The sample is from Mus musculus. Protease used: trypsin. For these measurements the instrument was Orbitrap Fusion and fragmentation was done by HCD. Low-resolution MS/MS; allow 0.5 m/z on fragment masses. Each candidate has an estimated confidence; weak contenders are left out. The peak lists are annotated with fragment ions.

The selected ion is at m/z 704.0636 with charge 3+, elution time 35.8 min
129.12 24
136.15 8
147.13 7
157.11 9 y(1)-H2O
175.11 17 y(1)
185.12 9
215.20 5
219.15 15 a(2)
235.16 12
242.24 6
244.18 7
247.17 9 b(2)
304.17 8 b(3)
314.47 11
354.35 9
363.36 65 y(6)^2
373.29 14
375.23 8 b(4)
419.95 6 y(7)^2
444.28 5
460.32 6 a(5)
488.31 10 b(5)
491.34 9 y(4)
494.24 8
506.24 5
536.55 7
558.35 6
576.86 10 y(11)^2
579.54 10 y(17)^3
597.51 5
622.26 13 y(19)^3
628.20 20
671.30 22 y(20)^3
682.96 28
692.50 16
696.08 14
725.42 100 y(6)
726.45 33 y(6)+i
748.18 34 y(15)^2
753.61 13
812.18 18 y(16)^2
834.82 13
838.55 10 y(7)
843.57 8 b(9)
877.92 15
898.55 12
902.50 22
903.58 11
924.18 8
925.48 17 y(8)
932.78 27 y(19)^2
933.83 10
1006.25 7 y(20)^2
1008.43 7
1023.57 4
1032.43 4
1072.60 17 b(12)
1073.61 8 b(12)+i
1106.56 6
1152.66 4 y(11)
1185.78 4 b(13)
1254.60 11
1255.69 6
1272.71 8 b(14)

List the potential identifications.
VFGALKGAVDGGLSIPHSTKR
ID confidence: 0.99

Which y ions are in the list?
y1, y4, y6, y7, y8, y11, y15, y16, y17, y19 and y20.

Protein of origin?
Large ribosomal subunit protein uL18 (Rpl5, P47962), residues 159 to 179.

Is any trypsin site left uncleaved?
2 in total, after K6 and K20.

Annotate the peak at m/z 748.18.
The signal at m/z 748.18 is annotated y(15)^2: the last 15 residues (GAVDGGLSIPHSTKR), charge 2+.